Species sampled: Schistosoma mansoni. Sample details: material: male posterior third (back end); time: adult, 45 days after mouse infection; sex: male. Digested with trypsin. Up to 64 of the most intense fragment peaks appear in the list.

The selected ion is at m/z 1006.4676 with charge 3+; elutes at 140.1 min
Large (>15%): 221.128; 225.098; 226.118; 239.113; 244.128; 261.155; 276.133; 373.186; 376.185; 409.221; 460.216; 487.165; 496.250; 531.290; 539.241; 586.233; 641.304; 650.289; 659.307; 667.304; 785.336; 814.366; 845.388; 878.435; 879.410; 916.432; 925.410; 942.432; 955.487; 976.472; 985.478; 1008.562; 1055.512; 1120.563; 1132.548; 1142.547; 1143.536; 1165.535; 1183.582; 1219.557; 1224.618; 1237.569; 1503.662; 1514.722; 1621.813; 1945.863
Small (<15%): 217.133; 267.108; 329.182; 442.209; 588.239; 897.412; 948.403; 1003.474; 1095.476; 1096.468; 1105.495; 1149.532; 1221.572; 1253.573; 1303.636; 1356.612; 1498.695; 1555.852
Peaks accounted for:
261.155,y2
376.185,y3
539.241,y4
667.304,y5
814.366,y6
942.432,y7
1055.512,y8
1142.547,y9
1514.722,y12
409.221,b4
496.250,b5
659.307,b6
845.388,b7
916.432,b8
1003.474,b9
1237.569,b11
1503.662,b13
244.128,y2-NH3
925.410,y7-NH3
1253.573,y10-NH3
641.304,b6-H2O
1219.557,b11-H2O
1356.612,b12-H2O
1945.863,b17-NH3
225.098,int. HS
239.113,int. TH
267.108,int. HE
276.133,int. FQ
329.182,int. QSI
373.186,int. PFQ
460.216,int. PFQS
Matches:
1) AVTHSYWASFSHEPFQSIQFQYDNK [99%]
Formula: C140H189N35O41
Share of listed intensity explained: 54%
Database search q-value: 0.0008
Residues whose order the peaks leave open: A1-H4, F10-S11, H12-E13, P14-Q16, N24-K25